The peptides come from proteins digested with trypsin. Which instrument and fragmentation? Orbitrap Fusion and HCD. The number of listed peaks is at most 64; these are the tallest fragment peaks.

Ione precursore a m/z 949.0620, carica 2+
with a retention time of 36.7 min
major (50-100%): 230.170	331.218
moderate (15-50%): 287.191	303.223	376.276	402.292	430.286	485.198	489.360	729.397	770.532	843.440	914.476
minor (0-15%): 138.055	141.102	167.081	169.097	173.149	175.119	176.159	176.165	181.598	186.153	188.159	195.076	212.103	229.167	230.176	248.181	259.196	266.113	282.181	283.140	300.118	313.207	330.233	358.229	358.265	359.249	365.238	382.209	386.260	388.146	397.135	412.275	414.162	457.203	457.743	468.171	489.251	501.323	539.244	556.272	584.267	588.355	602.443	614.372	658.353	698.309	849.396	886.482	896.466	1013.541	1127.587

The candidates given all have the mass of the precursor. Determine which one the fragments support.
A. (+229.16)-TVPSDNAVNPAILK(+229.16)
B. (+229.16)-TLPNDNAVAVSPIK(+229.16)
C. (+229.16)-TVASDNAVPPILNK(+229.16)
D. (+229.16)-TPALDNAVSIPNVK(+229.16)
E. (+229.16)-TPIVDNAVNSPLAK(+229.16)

Choice A ((+229.16)-TVPSDNAVNPAILK(+229.16)). Matching the b and y ions to the spectrum gives 12 for A, 3 for B, 5 for C, 2 for D and 2 for E.

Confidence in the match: secure, 99%
Ions assigned:
141.102 → int PA-CO
169.097 → int PA
212.103 → int NP
230.170 → tag ion
282.181 → int PAI
283.140 → int NPA
300.118 → int PSD
303.223 → a1
331.218 → b1
358.265 → y1-H2O
359.249 → y1-NH3
376.276 → y1
382.209 → int AVNP
388.146 → int SDNA
402.292 → a2
412.275 → b2-H2O
414.162 → int PSDN
430.286 → b2
485.198 → int PSDNA
489.360 → y2
584.267 → int PSDNAV
602.443 → y3
614.372 → b4
729.397 → b5
770.532 → y5
843.440 → b6
886.482 → a7
896.466 → b7-H2O
914.476 → b7
1013.541 → b8
1127.587 → b9